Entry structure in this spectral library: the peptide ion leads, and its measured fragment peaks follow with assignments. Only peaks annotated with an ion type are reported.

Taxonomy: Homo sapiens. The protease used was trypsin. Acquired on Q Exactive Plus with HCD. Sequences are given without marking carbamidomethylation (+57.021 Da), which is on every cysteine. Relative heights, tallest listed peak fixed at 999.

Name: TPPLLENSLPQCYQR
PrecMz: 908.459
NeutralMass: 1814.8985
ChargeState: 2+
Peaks
851.380 | 999 = y6+
1617.811 | 614 = y13+
171.112 | 589 = a2+
857.934 | 587 = y14++
1294.566 | 398 = y10+
199.107 | 354 = b2+
1407.682 | 337 = y11+
175.119 | 315 = y1+
211.144 | 303 = PL internal
244.092 | 231 = EN internal
1165.531 | 222 = y9+
136.076 | 179 = imm(Y)
1051.491 | 179 = y8+
183.149 | 175 = PL-CO internal
421.281 | 91 = PPLL internal
226.081 | 78 = EN-H2O internal
101.071 | 78 = imm(Q)
409.244 | 77 = b4+
227.174 | 74 = LL internal
278.149 | 71 = b3-H2O+
158.094 | 66 = y1-NH3+
296.161 | 64 = b3+
964.467 | 63 = y7+
226.118 | 50 = PQ internal
308.195 | 46 = PPL internal
112.086 | 44 = imm(R-NH3)
How sure: 99%

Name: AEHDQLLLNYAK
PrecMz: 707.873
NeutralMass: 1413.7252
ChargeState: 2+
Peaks
110.072 | 999 = imm(H)
136.076 | 783 = imm(Y)
607.830 | 616 = y10++
147.113 | 525 = y1+
129.102 | 460 = y1-H2O+
218.150 | 424 = y2+
253.093 | 375 = HD internal
694.315 | 363 = b6+
807.398 | 336 = b7+
495.255 | 314 = y4+
130.086 | 312 = y1-NH3+
1077.593 | 309 = y9+
338.146 | 284 = b3+
581.233 | 278 = b5+
381.212 | 265 = y3+
721.424 | 226 = y6+
320.135 | 201 = b3-H2O+
1034.525 | 199 = b9+
453.173 | 199 = b4+
920.486 | 183 = b8+
962.566 | 154 = y8+
267.109 | 136 = EH internal
834.511 | 127 = y7+
173.092 | 121 = a2+
357.176 | 107 = DQL internal
228.134 | 100 = LN internal
945.535 | 94 = y8-NH3+
200.140 | 91 = y2-H2O+
278.113 | 90 = NY internal
1197.595 | 86 = b10+
599.312 | 83 = y10-NH3++
478.229 | 81 = y4-NH3+
494.234 | 76 = HDQL internal
349.149 | 73 = NYA internal
381.152 | 70 = HDQ internal
249.098 | 70 = EH-H2O internal
470.261 | 70 = DQLL internal
666.316 | 70 = a6+
699.360 | 69 = parent-NH3++
1214.657 | 67 = y10+
244.093 | 63 = DQ internal
382.135 | 61 = EHD internal
102.055 | 58 = imm(E)
779.403 | 54 = a7+
201.087 | 51 = b2+
250.119 | 48 = NY-CO internal
391.197 | 48 = LNY internal
404.203 | 42 = b7++
364.125 | 41 = EHD-H2O internal
227.175 | 40 = LL internal
462.231 | 38 = LNYA internal
672.348 | 37 = y11++
663.342 | 37 = y11-H2O++
1060.559 | 36 = y9-NH3+
341.218 | 34 = LLN internal
201.123 | 21 = y2-NH3+
How sure: 99%

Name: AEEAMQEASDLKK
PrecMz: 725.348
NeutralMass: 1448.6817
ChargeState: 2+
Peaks
201.087 | 999 = b2+
173.092 | 625 = a2+
129.102 | 524 = y1-H2O+
330.128 | 414 = b3+
1049.530 | 390 = y9+
401.166 | 322 = b4+
901.458 | 251 = y8-NH3+
918.484 | 246 = y8+
1120.557 | 239 = y10+
790.425 | 239 = y7+
1249.594 | 201 = y11+
661.387 | 161 = y6+
388.288 | 149 = y3+
312.118 | 142 = b3-H2O+
525.264 | 95 = y9++
275.208 | 89 = y2+
625.307 | 84 = y11++
590.348 | 83 = y5+
102.055 | 80 = imm(E)
772.409 | 73 = y7-H2O+
104.053 | 62 = imm(M)
147.113 | 62 = y1+
130.087 | 62 = y1-NH3+
260.105 | 62 = MQ internal
560.786 | 51 = y10++
How sure: 99%

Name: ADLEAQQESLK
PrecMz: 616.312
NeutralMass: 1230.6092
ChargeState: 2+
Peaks
803.425 | 999 = y7+
932.467 | 511 = y8+
243.134 | 312 = LE internal
732.388 | 228 = y6+
300.155 | 228 = b3+
347.229 | 224 = y3+
187.071 | 217 = b2+
215.139 | 210 = LE-CO internal
604.330 | 195 = y5+
201.123 | 186 = SL internal
147.113 | 184 = y1+
715.364 | 145 = y6-NH3+
476.272 | 130 = y4+
914.456 | 127 = y8-H2O+
1045.552 | 119 = y9+
159.076 | 117 = a2+
429.199 | 112 = b4+
587.304 | 99 = y5-NH3+
129.102 | 97 = y1-H2O+
130.086 | 88 = y1-NH3+
258.109 | 87 = QE internal
311.135 | 86 = EAQ-H2O internal
229.118 | 83 = DL internal
714.377 | 78 = y6-H2O+
240.098 | 71 = QE-H2O internal
260.196 | 67 = y2+
915.447 | 64 = y8-NH3+
183.076 | 62 = EA-H2O internal
200.103 | 56 = AQ internal
314.170 | 56 = LEA internal
786.392 | 56 = y7-NH3+
101.071 | 54 = imm(Q)
457.205 | 53 = EAQQ internal
272.160 | 52 = a3+
358.158 | 48 = DLE internal
411.188 | 42 = b4-H2O+
102.055 | 41 = imm(E)
401.203 | 39 = a4+
328.163 | 36 = AQQ internal
201.087 | 35 = EA internal
1160.572 | 34 = y10+
500.233 | 31 = b5+
345.138 | 31 = QES internal
257.125 | 30 = QQ internal
785.413 | 26 = y7-H2O+
282.145 | 25 = b3-H2O+
327.128 | 25 = QES-H2O internal
329.146 | 20 = EAQ internal
173.128 | 20 = SL-CO internal
472.239 | 20 = a5+
523.277 | 20 = y9++
340.151 | 18 = DLE-H2O internal
173.092 | 18 = EA-CO internal
402.213 | 10 = y7++
How sure: 99%

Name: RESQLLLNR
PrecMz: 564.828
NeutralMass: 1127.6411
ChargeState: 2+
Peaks
556.316 | 999 = parent-NH3++
175.119 | 437 = y1+
727.409 | 186 = b6+
972.551 | 176 = y8+
954.536 | 155 = b8+
843.507 | 134 = y7+
272.136 | 132 = y2-NH3+
614.327 | 127 = b5+
555.825 | 126 = parent-H2O++
840.499 | 113 = b7+
157.109 | 85 = y1-H2O+
112.087 | 70 = imm(R-NH3)
158.092 | 62 = y1-NH3+
501.243 | 57 = b4+
699.419 | 51 = a6+
385.221 | 49 = y3-NH3+
286.152 | 47 = b2+
515.331 | 46 = y4+
710.387 | 45 = b6-NH3+
402.245 | 43 = y3+
926.547 | 42 = a8+
628.417 | 39 = y5+
586.336 | 35 = a5+
289.163 | 35 = y2+
937.512 | 33 = b8-NH3+
269.124 | 30 = b2-NH3+
364.209 | 30 = b6++
101.072 | 28 = imm(Q)
228.135 | 27 = LN internal
823.468 | 26 = b7-NH3+
756.471 | 24 = y6+
307.668 | 23 = b5++
597.301 | 23 = b5-NH3+
How sure: 99%